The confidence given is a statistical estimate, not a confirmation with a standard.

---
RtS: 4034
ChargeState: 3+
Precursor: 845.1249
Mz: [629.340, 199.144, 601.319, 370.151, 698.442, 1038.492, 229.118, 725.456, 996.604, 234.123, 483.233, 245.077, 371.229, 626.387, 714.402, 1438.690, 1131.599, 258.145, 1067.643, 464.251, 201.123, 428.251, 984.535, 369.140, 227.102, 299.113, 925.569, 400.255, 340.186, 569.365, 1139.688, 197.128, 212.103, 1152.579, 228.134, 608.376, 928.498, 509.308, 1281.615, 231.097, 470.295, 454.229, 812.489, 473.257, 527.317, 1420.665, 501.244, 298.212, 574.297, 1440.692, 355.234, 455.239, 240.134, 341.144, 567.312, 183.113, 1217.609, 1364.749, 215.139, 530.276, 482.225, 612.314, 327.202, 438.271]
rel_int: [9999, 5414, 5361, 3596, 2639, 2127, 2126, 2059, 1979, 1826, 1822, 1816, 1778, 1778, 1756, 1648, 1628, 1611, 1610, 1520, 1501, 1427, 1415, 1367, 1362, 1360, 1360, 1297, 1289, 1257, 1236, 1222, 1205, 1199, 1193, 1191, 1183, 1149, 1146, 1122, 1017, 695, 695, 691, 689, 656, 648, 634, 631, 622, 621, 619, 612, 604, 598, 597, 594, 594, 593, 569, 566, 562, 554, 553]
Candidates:
#1 VVVTGLGVVSALGTEIDEFW[Oxidation]NAIK (prob. 0.35)
#2 another sequence or form (prob. 0.65)
Ions assigned: b2 199.144, y8 1038.492, b8 725.456, b7 626.387, y12 1438.690, y4-NH3 428.251, b6 569.365, b7-H2O 608.376, y12-H2O 1420.665, b3 298.212, b5-H2O 438.271

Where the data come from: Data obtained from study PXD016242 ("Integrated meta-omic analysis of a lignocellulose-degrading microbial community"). Sample details: organism: SEM1b microbial consortium (Ruminiclostridium thermocellum, Coprothermobacter proteolyticus, Methanothermobacter thermautotrophicus and others); material: cells from culture; medium: spruce cellulose medium; time: 13 h. The protease here was trypsin. Instrument = Q Exactive; fragmentation = HCD.